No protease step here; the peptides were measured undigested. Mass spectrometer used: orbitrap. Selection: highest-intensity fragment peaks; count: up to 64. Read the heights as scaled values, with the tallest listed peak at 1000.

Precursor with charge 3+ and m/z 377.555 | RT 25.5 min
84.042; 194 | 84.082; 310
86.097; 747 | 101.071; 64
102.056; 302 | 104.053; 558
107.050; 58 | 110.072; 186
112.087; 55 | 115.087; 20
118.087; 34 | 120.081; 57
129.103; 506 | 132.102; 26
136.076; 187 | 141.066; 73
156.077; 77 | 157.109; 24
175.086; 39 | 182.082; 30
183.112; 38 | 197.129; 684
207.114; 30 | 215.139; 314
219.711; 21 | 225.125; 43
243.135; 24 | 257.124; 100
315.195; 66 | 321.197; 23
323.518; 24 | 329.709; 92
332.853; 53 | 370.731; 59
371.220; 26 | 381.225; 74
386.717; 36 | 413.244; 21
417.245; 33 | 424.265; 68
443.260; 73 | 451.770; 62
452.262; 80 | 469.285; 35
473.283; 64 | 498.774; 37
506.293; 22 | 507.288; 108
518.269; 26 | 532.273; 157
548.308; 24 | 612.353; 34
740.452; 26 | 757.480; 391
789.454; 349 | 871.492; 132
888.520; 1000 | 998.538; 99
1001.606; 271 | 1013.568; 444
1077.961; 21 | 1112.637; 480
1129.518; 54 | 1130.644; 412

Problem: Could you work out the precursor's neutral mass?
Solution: By the relation M = (m/z − 1.00728) × 3, M is 1129.643 Da.

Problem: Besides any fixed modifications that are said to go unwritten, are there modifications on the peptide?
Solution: No reportable modification.

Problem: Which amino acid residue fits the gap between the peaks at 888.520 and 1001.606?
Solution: The difference is 113.086, which corresponds to leucine or isoleucine (L/I), residue mass 113.084.

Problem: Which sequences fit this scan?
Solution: ELMKRARQV [0.99]

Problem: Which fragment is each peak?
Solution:
84.082,imm K-NH3
86.097,imm L/I
101.071,imm Q
102.056,a1
104.053,imm M
112.087,imm R-NH3
118.087,y1
215.139,a2
225.125,b2-H2O
243.135,b2
315.195,y5²⁺
370.731,y6-NH3²⁺
443.260,b7²⁺
473.283,y4
498.774,b8-NH3²⁺
507.288,b8²⁺
612.353,y5-NH3
740.452,y6-NH3
757.480,y6
871.492,y7-NH3
888.520,y7
1001.606,y8
1013.568,b8
1130.644,prec

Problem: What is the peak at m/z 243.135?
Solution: Peak m/z 243.135 -> b2: the first 2 residues (EL), charge 1+.